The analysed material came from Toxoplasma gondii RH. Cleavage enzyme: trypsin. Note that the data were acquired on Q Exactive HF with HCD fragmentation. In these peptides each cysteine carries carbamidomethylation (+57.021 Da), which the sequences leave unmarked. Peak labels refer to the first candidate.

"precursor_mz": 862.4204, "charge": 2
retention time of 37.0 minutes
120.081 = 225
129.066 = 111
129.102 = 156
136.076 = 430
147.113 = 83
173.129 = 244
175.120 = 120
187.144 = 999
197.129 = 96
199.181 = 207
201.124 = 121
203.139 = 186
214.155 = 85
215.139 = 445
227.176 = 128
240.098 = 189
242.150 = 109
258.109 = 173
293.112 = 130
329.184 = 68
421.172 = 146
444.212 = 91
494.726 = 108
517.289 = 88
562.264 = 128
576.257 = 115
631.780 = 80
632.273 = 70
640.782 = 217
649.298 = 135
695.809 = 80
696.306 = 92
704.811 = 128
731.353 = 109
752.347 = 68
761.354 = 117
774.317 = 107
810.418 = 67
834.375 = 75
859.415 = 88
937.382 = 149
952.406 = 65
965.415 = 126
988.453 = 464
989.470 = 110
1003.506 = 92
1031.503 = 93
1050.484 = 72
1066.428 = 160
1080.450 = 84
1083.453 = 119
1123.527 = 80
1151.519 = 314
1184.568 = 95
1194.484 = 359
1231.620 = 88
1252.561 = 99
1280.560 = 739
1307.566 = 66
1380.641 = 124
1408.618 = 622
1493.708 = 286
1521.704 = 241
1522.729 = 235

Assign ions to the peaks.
{"y2": 203.139, "b2": 215.139, "b3": 329.184, "b4": 444.212, "b6": 731.353, "b7": 859.415, "b8": 988.453, "b8 2+": 494.726, "b9": 1151.519, "b9 2+": 576.257, "b10": 1280.560, "b10 2+": 640.782, "b11": 1408.618, "b11 2+": 704.811, "b12": 1521.704, "b12 2+": 761.354, "b2-H2O": 197.129, "b10-H2O 2+": 631.780, "b10-NH3 2+": 632.273, "b11-H2O 2+": 695.809, "b11-NH3 2+": 696.306, "b12-H2O 2+": 752.347, "a2": 187.144, "a9": 1123.527, "a10": 1252.561, "a12": 1493.708, "int. LI-CO": 199.181, "int. QL-CO": 214.155, "int. LI": 227.176, "int. QE-H2O": 240.098, "int. QL": 242.150, "int. QE": 258.109, "int. EY": 293.112, "int. QEY": 421.172, "imm Y": 136.076}

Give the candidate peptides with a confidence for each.
1) TLNDMRQEYEQLIA	99%

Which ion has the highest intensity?
m/z 187.144 is due to a2, that is, the first 2 residues (TL), charge 1+, minus CO.

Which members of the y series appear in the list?
y2.

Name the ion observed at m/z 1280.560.
m/z 1280.560, ion b10, the first 10 residues (TLNDMRQEYE), charge 1+.

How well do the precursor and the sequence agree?
Theory gives m/z 862.4196; the error is then +0.9 ppm.